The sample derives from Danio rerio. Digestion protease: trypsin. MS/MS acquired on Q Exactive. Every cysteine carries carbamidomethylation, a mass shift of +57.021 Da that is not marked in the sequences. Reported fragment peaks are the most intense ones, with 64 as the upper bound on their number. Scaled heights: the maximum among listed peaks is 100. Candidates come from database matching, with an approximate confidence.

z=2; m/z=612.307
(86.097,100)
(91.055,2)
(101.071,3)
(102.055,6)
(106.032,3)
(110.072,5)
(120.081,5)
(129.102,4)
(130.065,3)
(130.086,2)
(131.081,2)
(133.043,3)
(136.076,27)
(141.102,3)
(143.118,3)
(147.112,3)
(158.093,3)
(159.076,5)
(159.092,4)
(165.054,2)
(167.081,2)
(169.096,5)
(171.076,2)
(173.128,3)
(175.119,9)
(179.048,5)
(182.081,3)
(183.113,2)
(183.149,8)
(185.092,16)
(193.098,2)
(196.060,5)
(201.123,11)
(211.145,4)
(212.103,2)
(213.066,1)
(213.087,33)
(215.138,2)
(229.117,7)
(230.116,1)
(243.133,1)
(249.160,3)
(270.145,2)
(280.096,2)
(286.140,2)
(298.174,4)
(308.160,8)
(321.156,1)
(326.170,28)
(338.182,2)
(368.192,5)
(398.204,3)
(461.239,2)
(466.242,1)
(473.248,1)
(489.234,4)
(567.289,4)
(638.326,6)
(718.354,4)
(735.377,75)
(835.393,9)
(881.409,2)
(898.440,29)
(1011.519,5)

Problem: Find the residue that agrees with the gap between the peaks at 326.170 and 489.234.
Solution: The spacing comes out at 163.064. That corresponds to tyrosine (Y), residue mass 163.063.

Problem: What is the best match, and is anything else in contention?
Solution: DPIYPATQYR
Certainty: confident

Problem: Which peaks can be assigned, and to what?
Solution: immonium L/I = 86.097, immonium Q = 101.071, immonium Y = 136.076, internal-PA-CO = 141.102, y1-NH3 = 158.093, internal-PA = 169.096, y1 = 175.119, internal-PI-CO = 183.149, a2 = 185.092, internal-PI = 211.145, internal-TQ-H2O = 212.103, b2 = 213.087, internal-TQ = 230.116, internal-PAT = 270.145, a3 = 298.174, b3-H2O = 308.160, y2-NH3 = 321.156, b3 = 326.170, y2 = 338.182, y6++ = 368.192, internal-PATQ = 398.204, a4 = 461.239, y3 = 466.242, b4 = 489.234, y4 = 567.289, y5 = 638.326, y6-NH3 = 718.354, y6 = 735.377, y7-NH3 = 881.409, y7 = 898.440, y8 = 1011.519

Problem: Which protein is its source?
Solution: Titin isoform X1 (ttn.1, A0AC58GHJ4), residues 11342 to 11351.

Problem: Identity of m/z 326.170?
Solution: The annotation at m/z 326.170 is b3, which stands for the first 3 residues (DPI), charge 1+.